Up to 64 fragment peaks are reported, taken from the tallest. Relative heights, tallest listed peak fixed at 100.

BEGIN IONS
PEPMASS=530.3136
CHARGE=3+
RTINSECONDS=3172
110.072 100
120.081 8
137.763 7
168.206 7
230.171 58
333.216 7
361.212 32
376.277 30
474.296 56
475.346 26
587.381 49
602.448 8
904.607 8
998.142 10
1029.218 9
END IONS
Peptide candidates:
1. [+229.1629]-MILHDFQVK[+229.1629]	99%
Mods: a TMT 6/10/11-plex tag on the N-terminus and a TMT 6/10/11-plex tag on K9
Molecular formula: C68[13C]8H123N15[15N]2O17S
Calculated mass: 1587.9213 Da
Precursor mass error: -1.4 ppm
Backbone bonds with an ion: 5 of 8
Species: Danio rerio
Measured neutral mass: 1587.919 Da
Order not fixed by the main ion series: H4-Q7
Annotation:
110.072: imm(H)
120.081: imm(F)
230.171: tag ion
333.216: a1
361.212: b1
376.277: y1
474.296: b2
475.346: y2
587.381: b3

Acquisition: The sample derives from Danio rerio. Conditions of this sample: material: testis; time: 21 days exposure. The enzyme used for digestion was trypsin. Instrument for these spectra: Q Exactive.